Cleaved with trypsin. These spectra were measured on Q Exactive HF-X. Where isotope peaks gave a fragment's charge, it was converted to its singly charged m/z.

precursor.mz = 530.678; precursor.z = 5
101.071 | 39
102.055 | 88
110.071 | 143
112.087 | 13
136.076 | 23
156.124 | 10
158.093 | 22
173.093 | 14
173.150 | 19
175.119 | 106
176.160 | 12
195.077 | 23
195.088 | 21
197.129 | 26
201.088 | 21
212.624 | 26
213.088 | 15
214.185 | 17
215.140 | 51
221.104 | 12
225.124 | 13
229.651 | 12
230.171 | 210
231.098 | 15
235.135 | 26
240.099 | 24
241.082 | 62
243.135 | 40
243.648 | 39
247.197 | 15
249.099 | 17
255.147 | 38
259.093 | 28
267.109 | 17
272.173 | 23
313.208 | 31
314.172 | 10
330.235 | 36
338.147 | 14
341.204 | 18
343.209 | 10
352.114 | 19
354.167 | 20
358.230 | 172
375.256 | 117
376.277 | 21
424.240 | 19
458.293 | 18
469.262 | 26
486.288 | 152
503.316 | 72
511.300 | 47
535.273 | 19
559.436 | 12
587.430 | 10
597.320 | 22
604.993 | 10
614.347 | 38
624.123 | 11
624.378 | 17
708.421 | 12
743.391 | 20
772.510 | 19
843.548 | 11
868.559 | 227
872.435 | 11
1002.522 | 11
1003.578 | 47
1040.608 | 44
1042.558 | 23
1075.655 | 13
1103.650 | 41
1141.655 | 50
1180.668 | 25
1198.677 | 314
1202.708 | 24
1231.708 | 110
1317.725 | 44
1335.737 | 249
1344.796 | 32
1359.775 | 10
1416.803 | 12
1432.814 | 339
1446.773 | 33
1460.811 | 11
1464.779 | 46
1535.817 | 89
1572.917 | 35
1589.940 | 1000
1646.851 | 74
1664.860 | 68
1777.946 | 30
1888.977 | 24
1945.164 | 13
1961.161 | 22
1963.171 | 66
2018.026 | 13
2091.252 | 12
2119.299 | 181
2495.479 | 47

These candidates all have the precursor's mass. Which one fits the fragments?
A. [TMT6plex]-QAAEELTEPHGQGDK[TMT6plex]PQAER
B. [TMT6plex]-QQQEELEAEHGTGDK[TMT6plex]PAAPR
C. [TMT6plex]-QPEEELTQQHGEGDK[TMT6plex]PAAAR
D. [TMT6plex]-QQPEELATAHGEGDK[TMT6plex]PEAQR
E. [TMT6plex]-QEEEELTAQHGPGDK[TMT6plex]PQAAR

B, sequence [TMT6plex]-QQQEELEAEHGTGDK[TMT6plex]PAAPR.

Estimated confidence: 99%
Peak labels:
  101.071 immonium Q
  102.055 immonium E
  110.071 immonium H
  112.087 immonium R-NH3
  158.093 y1-NH3
  175.119 y1
  230.171 cleaved tag
  255.147 y2-NH3
  272.173 y2
  314.172 internal LEA
  330.235 a1
  338.147 internal AEH
  343.209 y3
  358.230 b1
  458.293 a2
  469.262 b2-NH3
  486.288 b2
  511.300 y5
  597.320 b3-NH3
  614.347 b3
  743.391 b4
  868.559 y6
  872.435 b5
  1040.608 y8
  1141.655 y9
  1180.668 y10-H2O
  1198.677 y10
  1317.725 y11-H2O
  1335.737 y11
  1446.773 y12-H2O
  1464.779 y12
  1535.817 y13
  1646.851 y14-H2O
  1664.860 y14
  1777.946 y15
  1888.977 y16-H2O
  2018.026 y17-H2O